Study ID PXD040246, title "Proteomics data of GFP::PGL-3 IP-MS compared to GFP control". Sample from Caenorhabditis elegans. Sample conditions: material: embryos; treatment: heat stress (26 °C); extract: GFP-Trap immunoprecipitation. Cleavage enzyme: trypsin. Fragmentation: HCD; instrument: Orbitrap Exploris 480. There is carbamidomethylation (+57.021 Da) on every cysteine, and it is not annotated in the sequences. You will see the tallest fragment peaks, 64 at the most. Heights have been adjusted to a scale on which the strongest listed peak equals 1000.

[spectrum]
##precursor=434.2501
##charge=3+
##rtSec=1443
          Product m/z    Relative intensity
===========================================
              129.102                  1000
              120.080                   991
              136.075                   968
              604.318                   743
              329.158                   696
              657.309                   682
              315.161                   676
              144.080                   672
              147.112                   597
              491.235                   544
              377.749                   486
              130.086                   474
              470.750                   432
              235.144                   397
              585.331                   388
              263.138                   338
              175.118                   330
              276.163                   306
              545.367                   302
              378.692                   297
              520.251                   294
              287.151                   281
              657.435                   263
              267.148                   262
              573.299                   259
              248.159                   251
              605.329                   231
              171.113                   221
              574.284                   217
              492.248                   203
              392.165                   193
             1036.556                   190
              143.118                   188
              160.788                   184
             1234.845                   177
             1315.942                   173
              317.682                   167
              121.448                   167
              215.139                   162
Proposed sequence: FRSEHVLALTK 0.99
Chemical formula: C59H97N17O16
Monoisotopic mass: 1299.7299 Da
Precursor mass error: -1.1 ppm
Share of listed intensity explained: 46%
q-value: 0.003
Protein: Huntington interacting protein related 1 (hipr-1, Q02328)
Protein's organism: Caenorhabditis elegans
Precursor neutral mass: 1299.728 Da
Interpreted peaks:
129.102,y1-H2O
120.080,Imm-F
329.158,b5++
657.309,b5
144.080,b2-NH3++
147.112,y1
130.086,y1-NH3
470.750,b8++
545.367,y5
378.692,b6++
520.251,b4
287.151,b2-NH3
248.159,y2
1036.556,b9-NH3